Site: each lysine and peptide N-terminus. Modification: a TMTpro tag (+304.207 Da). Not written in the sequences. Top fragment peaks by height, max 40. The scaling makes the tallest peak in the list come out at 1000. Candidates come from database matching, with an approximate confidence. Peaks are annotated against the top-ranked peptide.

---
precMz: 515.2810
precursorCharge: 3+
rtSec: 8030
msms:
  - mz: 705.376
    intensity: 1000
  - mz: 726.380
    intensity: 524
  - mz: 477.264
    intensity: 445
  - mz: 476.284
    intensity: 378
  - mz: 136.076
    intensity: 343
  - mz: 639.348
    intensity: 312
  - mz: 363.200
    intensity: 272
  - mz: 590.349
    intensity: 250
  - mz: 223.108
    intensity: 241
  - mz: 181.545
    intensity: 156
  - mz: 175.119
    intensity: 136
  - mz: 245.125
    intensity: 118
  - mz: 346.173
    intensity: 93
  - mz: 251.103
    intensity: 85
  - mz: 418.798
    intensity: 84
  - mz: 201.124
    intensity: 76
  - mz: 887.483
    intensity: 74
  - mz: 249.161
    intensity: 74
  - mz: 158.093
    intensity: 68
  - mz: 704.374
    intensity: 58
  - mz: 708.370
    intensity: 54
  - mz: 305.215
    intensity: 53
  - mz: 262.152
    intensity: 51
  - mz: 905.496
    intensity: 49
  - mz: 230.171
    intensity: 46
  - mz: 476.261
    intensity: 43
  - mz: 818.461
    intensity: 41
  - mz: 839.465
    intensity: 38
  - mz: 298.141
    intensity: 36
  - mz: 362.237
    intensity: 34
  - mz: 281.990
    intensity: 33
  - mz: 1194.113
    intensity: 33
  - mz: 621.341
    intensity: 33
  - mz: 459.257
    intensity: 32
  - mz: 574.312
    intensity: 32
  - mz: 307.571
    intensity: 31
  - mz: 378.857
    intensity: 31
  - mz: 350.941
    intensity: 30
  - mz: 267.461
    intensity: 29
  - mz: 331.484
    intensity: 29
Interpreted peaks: 175.12 y1 +R, 262.15 y2 +S, 363.20 y3 +T, 476.28 y4 +I, 639.35 y5 +Y, 726.38 y6 +S, 839.47 y7 +I, 362.24 b1 +G, 477.26 b2 +D, 590.35 b3 +L, 705.38 b4 +D, 818.46 b5 +I, 905.50 b6 +S, 158.09 y1-NH3, 245.13 y2-NH3, 346.17 y3-NH3, 621.34 y5-H2O, 708.37 y6-H2O, 459.26 b2-H2O, 887.48 b6-H2O, 201.12 int(IS), 223.11 int(SY-CO), 251.10 int(SY), 136.08 imm. Y, 305.22 cleaved tag
Proposed peptide: GDLDISYITSR (confident, 99%)
Modified residues: only the fixed ones
Molecular formula: C61[13C]7H111N15[15N]2O23
Theoretical neutral mass: 1542.8214 Da
Mass error: -0.2 ppm
Explained intensity: 87%
Backbone bonds with an ion: 10 of 10
Organism: Mus musculus
Observed mass: 1542.821 Da
Order not fixed by the main ion series: none

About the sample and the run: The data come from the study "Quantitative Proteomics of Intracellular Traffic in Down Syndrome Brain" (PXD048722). The sample was obtained from Mus musculus. Cortex synaptic (Triton-insoluble) fraction; urea/thiourea extraction, barocycler trypsin digestion, TMTpro 16plex labelling, high-pH reversed-phase fractionation with concatenation; nanoLC C18 on Orbitrap Eclipse with FAIMS (CV -45/-60/-75), HCD MS2. Conditions of this sample: strain: Ts65Dn x B6C3F1 offspring; material: cerebral cortex synaptic fraction; extract: Triton-insoluble synaptic fraction. Cleavage enzyme: trypsin.